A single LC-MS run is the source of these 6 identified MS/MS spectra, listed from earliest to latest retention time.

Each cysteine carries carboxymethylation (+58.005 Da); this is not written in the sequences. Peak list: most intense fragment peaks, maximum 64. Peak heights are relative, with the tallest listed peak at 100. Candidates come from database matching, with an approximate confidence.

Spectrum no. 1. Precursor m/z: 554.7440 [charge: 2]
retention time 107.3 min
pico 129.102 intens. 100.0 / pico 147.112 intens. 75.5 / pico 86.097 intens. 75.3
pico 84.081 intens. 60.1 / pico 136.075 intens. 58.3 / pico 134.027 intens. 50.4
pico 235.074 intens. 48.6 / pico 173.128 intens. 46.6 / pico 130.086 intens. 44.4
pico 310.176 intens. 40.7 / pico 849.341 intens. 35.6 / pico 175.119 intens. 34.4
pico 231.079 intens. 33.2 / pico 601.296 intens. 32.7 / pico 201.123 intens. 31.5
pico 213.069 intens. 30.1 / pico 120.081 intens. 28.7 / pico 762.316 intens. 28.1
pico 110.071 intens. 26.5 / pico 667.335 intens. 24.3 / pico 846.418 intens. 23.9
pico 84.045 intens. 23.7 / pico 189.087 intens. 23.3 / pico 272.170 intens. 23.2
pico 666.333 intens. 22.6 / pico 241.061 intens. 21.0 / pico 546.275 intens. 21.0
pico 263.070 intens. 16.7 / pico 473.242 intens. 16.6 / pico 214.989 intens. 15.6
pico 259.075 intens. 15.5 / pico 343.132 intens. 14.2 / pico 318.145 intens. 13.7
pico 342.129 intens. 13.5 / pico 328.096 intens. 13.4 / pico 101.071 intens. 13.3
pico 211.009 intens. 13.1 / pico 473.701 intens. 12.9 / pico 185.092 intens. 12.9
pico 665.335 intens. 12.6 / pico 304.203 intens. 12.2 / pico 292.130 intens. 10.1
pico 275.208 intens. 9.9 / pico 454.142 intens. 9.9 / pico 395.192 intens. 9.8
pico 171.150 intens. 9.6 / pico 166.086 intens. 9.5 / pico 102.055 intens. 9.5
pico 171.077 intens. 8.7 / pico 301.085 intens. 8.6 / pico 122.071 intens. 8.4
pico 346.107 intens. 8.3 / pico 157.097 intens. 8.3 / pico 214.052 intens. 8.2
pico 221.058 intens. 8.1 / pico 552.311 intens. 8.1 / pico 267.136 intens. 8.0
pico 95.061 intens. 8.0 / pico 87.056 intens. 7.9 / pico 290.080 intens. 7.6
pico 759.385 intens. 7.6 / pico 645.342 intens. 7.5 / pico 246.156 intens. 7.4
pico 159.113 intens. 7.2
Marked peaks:
m/z 175.119: y1
m/z 246.156: y2
m/z 546.275: y4
m/z 645.342: y5
m/z 759.385: y6
m/z 846.418: y7
m/z 263.070: b2
m/z 235.074: a2
m/z 87.056: imm(N)
What it could be:
- TCSNVNWAR (confidence 90%)

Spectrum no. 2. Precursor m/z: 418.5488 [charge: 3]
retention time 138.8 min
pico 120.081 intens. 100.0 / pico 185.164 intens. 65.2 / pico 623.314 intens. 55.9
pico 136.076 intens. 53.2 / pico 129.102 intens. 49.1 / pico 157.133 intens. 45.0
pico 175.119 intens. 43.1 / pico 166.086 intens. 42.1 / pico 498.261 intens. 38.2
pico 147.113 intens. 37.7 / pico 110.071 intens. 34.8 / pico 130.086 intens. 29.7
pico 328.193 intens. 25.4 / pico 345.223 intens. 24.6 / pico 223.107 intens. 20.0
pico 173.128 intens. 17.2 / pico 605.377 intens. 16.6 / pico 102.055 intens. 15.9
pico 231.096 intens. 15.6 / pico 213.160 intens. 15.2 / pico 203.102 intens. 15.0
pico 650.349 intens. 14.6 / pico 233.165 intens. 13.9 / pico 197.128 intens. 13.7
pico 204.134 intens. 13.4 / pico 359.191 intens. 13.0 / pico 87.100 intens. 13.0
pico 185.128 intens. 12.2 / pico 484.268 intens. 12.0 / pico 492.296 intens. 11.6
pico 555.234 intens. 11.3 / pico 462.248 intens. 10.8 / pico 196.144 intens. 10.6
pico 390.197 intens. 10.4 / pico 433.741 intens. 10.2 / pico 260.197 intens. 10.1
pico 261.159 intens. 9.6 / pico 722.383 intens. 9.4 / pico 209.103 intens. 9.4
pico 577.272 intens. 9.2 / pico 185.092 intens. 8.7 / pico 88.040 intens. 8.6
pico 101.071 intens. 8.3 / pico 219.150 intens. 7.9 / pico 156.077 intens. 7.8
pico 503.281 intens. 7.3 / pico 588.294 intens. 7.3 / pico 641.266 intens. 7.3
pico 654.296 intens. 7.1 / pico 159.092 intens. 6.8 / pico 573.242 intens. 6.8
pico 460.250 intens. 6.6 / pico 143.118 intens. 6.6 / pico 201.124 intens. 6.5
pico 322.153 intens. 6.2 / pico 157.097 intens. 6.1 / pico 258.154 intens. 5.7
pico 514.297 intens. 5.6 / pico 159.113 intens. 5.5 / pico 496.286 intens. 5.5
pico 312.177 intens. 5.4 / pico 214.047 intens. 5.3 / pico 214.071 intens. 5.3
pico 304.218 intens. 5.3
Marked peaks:
m/z 175.119: y1
m/z 322.153: y2
m/z 641.266: y5
m/z 514.297: b5
m/z 258.154: y2-64
m/z 462.248: y4-64
m/z 577.272: y5-64
m/z 496.286: b5-18
m/z 88.040: imm(D)
m/z 101.071: imm(Q)
m/z 120.081: imm(F)
What it could be:
- KGQISVDGFM(ox)R (confidence 90%)

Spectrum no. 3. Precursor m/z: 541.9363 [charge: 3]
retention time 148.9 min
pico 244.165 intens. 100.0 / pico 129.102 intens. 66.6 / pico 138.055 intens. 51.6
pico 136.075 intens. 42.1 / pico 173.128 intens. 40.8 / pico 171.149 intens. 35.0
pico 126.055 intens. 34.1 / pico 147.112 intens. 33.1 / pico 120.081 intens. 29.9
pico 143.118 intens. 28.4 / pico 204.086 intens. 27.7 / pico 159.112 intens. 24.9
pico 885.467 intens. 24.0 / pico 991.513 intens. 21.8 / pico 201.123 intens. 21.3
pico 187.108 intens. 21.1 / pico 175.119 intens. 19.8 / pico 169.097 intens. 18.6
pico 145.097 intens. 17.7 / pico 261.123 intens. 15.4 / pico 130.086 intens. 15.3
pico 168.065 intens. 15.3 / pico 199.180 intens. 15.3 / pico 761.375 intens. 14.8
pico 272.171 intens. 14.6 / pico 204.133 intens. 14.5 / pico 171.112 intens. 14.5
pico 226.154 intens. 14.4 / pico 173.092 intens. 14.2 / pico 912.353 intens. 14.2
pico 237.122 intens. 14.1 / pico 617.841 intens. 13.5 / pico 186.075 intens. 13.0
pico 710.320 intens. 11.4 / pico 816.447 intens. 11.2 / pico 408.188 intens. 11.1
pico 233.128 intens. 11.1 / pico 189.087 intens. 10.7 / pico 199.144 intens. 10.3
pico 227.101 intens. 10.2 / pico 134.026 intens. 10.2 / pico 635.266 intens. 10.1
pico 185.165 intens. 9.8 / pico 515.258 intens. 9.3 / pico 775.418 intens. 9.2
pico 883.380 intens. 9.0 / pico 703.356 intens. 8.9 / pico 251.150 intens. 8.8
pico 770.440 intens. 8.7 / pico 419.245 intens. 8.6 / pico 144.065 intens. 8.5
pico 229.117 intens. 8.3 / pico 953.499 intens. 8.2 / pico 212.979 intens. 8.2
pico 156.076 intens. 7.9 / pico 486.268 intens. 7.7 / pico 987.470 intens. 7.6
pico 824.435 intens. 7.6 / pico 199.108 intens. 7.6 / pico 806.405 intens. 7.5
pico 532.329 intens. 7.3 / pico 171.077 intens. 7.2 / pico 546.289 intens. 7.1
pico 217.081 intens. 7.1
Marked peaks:
m/z 147.112: y1
m/z 204.133: y2
m/z 159.112: y3^2
m/z 546.289: y5
m/z 761.375: y7
m/z 987.470: y9
m/z 129.102: y1-18
m/z 130.086: y1-17
m/z 187.108: y2-17
m/z 237.122: b4-17^2
m/z 120.081: imm(F)
m/z 136.075: imm(Y)
What it could be:
- TKPYFPESQNDIGK (confidence 90%)

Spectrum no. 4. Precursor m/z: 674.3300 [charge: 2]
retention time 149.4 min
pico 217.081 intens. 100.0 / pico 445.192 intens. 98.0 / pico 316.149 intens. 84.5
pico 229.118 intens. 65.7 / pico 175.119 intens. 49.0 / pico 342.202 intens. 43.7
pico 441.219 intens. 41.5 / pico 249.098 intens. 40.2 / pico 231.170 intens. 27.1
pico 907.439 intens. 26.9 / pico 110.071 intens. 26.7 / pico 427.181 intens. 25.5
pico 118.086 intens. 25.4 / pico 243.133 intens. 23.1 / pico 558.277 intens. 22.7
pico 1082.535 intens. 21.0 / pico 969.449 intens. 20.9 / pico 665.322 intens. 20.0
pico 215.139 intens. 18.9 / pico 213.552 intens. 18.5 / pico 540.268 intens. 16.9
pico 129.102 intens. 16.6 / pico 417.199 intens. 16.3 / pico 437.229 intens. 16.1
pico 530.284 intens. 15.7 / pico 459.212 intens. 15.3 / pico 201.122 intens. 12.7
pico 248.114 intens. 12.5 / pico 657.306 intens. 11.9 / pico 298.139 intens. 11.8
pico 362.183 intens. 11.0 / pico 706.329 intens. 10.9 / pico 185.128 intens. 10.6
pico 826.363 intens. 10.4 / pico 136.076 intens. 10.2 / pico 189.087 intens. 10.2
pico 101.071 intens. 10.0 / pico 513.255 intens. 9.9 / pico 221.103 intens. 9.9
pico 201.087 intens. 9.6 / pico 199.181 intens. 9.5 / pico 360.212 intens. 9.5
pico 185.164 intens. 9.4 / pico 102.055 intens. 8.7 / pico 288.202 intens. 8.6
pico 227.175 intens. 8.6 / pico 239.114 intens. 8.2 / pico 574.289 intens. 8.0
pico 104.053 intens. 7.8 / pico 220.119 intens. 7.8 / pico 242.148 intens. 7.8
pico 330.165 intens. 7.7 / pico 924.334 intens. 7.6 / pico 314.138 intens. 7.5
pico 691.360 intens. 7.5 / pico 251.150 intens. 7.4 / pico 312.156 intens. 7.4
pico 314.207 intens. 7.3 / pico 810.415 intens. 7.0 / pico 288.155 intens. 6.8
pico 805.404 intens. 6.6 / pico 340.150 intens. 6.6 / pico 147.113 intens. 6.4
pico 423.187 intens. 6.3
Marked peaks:
m/z 175.119: y1
m/z 288.202: y2
m/z 969.449: y7
m/z 1082.535: y8
m/z 248.114: b2-18
m/z 249.098: b2-17
m/z 362.183: b3-17
m/z 101.071: a1
m/z 665.322: prec-18^2
m/z 110.071: imm(H)
m/z 136.076: imm(Y)
What it could be:
- QHLCQYTQLR (confidence 90%)

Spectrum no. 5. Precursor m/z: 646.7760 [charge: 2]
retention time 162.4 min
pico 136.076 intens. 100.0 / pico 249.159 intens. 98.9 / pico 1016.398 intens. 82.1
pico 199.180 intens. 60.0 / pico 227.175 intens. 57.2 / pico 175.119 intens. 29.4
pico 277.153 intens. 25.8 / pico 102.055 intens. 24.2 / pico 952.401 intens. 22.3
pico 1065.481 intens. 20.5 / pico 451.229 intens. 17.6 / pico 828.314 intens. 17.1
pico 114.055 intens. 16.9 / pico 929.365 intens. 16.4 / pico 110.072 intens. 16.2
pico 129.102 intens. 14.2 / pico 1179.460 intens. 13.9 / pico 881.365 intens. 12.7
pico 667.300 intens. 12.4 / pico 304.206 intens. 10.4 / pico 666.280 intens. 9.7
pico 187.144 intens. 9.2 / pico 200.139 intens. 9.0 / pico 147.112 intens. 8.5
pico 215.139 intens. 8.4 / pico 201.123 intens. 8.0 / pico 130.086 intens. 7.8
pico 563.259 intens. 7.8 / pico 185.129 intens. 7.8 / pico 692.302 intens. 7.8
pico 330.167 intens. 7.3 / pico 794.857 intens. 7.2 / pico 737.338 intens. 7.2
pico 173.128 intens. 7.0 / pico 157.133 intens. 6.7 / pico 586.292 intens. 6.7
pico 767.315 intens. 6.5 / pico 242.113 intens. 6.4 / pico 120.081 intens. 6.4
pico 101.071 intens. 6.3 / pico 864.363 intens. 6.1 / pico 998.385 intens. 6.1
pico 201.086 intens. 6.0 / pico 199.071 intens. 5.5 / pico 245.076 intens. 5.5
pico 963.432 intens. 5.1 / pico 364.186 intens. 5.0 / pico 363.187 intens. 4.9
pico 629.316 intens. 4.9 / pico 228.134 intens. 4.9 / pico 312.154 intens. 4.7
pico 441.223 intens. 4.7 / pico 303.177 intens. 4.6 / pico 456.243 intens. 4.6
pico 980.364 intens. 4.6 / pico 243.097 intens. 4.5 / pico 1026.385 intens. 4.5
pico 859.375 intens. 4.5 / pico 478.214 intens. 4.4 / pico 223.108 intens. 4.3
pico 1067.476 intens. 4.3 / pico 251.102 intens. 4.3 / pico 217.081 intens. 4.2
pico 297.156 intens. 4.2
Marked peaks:
m/z 175.119: y1
m/z 451.229: y3
m/z 667.300: y5
m/z 828.314: y6
m/z 929.365: y7
m/z 1016.398: y8
m/z 1179.460: y9
m/z 277.153: b2
m/z 364.186: b3
m/z 998.385: y8-18
m/z 249.159: a2
m/z 199.071: internal-TD-18
m/z 217.081: internal-TD
m/z 223.108: internal-YS-28
m/z 251.102: internal-YS
m/z 102.055: imm(E)
m/z 120.081: imm(F)
m/z 136.076: imm(Y)
What it could be:
- IYSTCTDFER (confidence 99%)
Likely co-fragmented peptide: ILIANTGMDTDK, 2+, precursor 646.33. Ions: y1 147.112, b2 227.175, y3 363.187, y4 478.214, y6 666.280, y8 881.365, y9 952.401, y10 1065.481

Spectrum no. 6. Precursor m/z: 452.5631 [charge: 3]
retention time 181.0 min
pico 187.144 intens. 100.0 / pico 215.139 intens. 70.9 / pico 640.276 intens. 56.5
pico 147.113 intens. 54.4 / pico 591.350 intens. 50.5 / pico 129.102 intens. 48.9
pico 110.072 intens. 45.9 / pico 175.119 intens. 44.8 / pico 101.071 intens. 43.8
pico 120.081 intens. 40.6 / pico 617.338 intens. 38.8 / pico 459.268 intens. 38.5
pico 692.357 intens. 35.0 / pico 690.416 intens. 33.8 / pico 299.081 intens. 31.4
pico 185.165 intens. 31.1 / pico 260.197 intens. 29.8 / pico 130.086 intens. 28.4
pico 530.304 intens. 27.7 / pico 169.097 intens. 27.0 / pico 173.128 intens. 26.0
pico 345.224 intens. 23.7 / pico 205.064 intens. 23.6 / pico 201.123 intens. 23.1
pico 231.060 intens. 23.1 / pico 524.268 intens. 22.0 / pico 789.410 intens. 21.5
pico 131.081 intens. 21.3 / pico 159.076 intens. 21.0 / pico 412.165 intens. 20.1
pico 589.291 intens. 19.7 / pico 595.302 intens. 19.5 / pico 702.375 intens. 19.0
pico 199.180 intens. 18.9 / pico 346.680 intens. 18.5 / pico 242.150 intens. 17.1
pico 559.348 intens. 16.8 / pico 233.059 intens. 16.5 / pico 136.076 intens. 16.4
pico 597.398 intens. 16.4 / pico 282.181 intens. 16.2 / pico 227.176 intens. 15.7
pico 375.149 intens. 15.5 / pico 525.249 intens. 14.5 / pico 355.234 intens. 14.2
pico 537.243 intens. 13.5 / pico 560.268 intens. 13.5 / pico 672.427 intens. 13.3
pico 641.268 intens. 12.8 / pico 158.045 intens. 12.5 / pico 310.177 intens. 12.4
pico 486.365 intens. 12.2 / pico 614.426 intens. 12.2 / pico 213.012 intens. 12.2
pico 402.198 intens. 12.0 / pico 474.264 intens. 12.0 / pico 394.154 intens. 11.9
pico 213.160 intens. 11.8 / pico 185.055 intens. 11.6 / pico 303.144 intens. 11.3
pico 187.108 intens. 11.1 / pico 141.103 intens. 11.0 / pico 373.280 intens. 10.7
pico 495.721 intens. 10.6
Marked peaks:
m/z 175.119: y1
m/z 345.224: y3
m/z 459.268: y4
m/z 530.304: y5
m/z 617.338: y6
m/z 299.081: b2
m/z 412.165: b3
m/z 525.249: b4
m/z 640.276: b5
m/z 394.154: b3-18
m/z 110.072: imm(H)
What it could be:
- HCILDVSANAVR (confidence 99%)

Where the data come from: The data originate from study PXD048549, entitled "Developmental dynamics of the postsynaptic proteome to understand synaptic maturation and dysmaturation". The study covers Callithrix jacchus and Mus musculus. Recorded for this sample: health: normal; time: adult; extract: postsynaptic density fraction. Protein cleavage by trypsin. Data were collected with HCD fragmentation on Q Exactive HF-X.